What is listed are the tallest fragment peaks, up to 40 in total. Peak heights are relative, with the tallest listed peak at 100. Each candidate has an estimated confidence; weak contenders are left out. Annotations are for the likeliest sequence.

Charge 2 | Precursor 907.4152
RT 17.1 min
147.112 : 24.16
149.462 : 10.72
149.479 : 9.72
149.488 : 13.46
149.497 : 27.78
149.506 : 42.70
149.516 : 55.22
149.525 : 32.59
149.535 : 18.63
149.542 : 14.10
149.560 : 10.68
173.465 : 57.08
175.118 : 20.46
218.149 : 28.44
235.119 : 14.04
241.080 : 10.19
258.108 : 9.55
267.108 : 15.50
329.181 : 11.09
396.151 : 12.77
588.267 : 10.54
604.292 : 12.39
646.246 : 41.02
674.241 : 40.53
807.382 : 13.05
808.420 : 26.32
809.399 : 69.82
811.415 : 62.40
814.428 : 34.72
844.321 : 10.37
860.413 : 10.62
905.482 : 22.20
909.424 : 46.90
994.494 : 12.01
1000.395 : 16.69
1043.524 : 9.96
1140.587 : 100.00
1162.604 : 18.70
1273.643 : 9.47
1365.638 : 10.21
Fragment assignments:
147.112,y1+
218.149,y2+
604.292,y5+
814.428,y7+
1140.587,y10+
674.241,b5+
1000.395,b8+
329.181,y3-H2O+
646.246,a5+
396.151,internal EEH
Proposed sequence: YDEEHPTQPIQEEAK
Match confidence: good, 90%
Modified residues: none
Elemental formula: C78H116N20O30
Calculated mass: 1812.8166 Da
Precursor error: -0.4 ppm
Matched intensity: 32%

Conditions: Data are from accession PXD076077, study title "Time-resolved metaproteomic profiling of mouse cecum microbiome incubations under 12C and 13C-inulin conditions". The sample was digested using trypsin. Instrument: Orbitrap Fusion (fragmentation by HCD).